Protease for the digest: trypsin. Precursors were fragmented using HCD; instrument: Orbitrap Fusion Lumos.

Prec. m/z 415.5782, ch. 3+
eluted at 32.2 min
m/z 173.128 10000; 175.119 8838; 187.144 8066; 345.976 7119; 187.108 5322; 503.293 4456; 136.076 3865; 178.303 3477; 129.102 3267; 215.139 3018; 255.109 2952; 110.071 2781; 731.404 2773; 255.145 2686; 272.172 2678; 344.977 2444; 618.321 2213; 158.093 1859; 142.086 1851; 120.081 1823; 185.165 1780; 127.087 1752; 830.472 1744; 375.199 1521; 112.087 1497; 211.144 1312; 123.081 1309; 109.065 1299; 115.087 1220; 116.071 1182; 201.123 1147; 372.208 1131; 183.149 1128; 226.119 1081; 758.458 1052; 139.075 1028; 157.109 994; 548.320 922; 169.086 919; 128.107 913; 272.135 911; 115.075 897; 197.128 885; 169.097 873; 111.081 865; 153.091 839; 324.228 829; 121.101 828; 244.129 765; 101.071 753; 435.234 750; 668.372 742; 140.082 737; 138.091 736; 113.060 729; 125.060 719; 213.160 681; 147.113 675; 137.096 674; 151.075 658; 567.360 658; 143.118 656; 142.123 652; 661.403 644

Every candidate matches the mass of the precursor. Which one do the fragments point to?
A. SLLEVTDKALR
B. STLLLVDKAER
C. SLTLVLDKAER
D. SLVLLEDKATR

C, which is SLTLVLDKAER.

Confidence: confident
Matched peaks:
175.119 → y1
375.199 → y3
503.293 → y4
618.321 → y5
731.404 → y6
830.472 → y7
201.123 → b2
157.109 → y1-H2O
158.093 → y1-NH3
173.128 → a2
112.087 → R-NH3 immonium
Probably co-isolated: DVDRPLLYPR [z=3] - y2 272.172, y3 435.234, y4 548.320, y5 661.403, y6 758.458